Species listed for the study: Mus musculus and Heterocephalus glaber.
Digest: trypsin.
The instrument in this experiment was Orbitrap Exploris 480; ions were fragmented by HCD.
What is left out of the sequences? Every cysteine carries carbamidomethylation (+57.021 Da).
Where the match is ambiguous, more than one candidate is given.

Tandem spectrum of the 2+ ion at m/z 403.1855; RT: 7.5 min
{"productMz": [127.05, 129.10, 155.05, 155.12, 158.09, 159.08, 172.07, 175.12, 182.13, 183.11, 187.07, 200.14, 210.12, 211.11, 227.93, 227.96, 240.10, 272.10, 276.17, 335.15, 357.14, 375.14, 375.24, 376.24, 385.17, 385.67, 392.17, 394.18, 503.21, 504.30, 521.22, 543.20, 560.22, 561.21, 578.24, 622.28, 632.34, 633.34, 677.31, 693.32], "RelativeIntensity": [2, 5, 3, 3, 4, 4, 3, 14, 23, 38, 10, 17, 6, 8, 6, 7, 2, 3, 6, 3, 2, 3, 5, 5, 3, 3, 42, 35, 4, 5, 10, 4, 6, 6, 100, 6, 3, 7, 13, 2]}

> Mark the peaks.
175.12: y1 +R, 335.15: y2 +C, 392.17: y3 +G, 521.22: y4 +E, 578.24: y5 +G, 677.31: y6 +V, 158.09: y1-NH3, 375.14: y3-NH3, 503.21: y4-H2O, 560.22: y5-H2O, 561.21: y5-NH3, 210.12: b2-H2O, 211.11: b2-NH3, 200.14: a2, 394.18: precursor-H2O²⁺, 159.08: int GE-CO, 187.07: int GE

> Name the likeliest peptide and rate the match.
QVGEGCR
Certainty: 0.99
Alternative assignments: -

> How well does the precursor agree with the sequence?
Theory gives m/z 403.1847; the error is then +2.0 ppm.

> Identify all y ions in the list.
y1, y2, y3, y4, y5 and y6.